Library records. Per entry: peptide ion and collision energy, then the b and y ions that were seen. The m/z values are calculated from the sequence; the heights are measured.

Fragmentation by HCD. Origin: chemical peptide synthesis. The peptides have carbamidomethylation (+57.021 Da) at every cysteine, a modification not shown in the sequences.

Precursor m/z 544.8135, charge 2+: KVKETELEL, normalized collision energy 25
132.1019 | 140 y1; 228.1707 | 46 b2; 261.1445 | 89 y2; 358.2029 | 29 b6^2+; 374.2286 | 31 y3;
414.7449 | 95 b7^2+; 479.2662 | 1000 b8^2+; 480.7661 | 39 y8^2+; 828.4825 | 275 b7; 861.4564 | 53 y7;
957.5251 | 158 b8; 960.5248 | 120 y8

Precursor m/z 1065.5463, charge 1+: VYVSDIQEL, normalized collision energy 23
132.1019 | 34 y1; 263.1390 | 90 b2; 362.2074 | 68 b3; 389.2031 | 258 y3; 449.2395 | 36 b4;
502.2871 | 103 y4; 564.2664 | 402 b5; 617.3141 | 47 y5; 677.3505 | 855 b6; 704.3461 | 223 y6;
803.4146 | 166 y7; 805.4091 | 592 b7; 934.4517 | 1000 b8

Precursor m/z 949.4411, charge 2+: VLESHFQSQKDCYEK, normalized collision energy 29
213.1598 | 116 b2; 599.2494 | 165 y4; 713.3617 | 214 b6; 735.3275 | 186 y11^2+; 778.8436 | 1000 y12^2+;
843.3649 | 461 y13^2+; 876.3883 | 456 b14^2+; 899.9069 | 457 y14^2+; 1057.4619 | 238 y8; 1185.5205 | 452 y9;
1332.5889 | 243 y10